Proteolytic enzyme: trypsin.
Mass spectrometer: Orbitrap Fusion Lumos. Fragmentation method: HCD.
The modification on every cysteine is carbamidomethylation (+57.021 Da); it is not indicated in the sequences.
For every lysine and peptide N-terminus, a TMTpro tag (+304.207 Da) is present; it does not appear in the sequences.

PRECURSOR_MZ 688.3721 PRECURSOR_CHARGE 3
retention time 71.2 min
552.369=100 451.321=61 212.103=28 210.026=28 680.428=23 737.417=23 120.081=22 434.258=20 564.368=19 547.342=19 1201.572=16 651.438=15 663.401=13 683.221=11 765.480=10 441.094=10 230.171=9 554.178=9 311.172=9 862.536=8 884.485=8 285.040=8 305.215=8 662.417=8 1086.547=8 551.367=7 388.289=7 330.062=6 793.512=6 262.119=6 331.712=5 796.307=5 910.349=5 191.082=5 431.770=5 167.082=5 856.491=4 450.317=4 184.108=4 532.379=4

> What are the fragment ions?
* 451.321 = y1 +K
* 552.369 = y2 +T
* 651.438 = y3 +V
* 765.480 = y4 +N
* 862.536 = y5 +P
* 431.770 = y5^2
* 434.258 = b1 +E
* 547.342 = b2 +L
* 737.417 = b3 +W(kyn)
* 884.485 = b4 +F
* 1086.547 = b6 +SD
* 1201.572 = b7 +D
* 856.491 = a4
* 184.108 = PN-CO internal
* 212.103 = PN internal
* 311.172 = PNV internal
* 120.081 = imm(F)
* 305.215 = cleaved tag

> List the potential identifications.
ELW(kyn)FSDDPNVTK [90%]

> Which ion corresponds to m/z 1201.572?
Ion: b7. m/z: 1201.572. Corresponds to the first 7 residues (ELWFSDD), charge 1+.

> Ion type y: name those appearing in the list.
y1, y2, y3, y4 and y5.

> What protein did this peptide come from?
Apoptosis-inducing factor 1, mitochondrial (Aifm1, Q9Z0X1), residues 177 to 188.

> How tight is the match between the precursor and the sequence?
Calculated m/z: 688.3695; error: +3.7 ppm.